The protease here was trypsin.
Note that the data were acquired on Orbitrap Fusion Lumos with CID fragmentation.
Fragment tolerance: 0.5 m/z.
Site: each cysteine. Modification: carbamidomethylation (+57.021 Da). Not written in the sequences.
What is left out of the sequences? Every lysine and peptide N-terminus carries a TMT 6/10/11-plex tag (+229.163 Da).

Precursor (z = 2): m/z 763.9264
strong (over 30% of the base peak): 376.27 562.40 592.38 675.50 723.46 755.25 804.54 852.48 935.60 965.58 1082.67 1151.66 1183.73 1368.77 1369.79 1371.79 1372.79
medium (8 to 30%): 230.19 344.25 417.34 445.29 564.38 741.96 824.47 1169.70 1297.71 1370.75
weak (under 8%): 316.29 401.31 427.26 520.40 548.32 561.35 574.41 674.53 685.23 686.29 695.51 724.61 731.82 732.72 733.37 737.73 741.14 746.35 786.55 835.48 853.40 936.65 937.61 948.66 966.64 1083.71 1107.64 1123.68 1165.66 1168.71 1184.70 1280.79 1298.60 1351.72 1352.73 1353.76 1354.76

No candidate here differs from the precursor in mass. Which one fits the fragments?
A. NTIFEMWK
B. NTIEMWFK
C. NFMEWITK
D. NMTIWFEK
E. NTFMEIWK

E, i.e. NTFMEIWK. A count of matched b and y ions gives 9 for A, 7 for B, 6 for C, 5 for D and 14 for E.

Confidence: 99%
What each peak is: 316.29 (a1); 344.25 (b1); 376.27 (y1); 417.34 (a2); 427.26 (b2-18); 445.29 (b2); 562.40 (y2); 564.38 (a3); 574.41 (b3-18); 592.38 (b3); 675.50 (y3); 695.51 (a4); 723.46 (b4); 724.61 (b4+i); 755.25 (parent-18^2); 786.55 (y4-18); 804.54 (y4); 824.47 (a5); 835.48 (b5-17); 852.48 (b5); 853.40 (b5+i); 935.60 (y5); 936.65 (y5+i); 937.61 (a6); 948.66 (b6-17); 965.58 (b6); 966.64 (b6+i); 1082.67 (y6); 1083.71 (y6+i); 1123.68 (a7); 1151.66 (b7); 1165.66 (y7-18); 1183.73 (y7); 1184.70 (y7+i)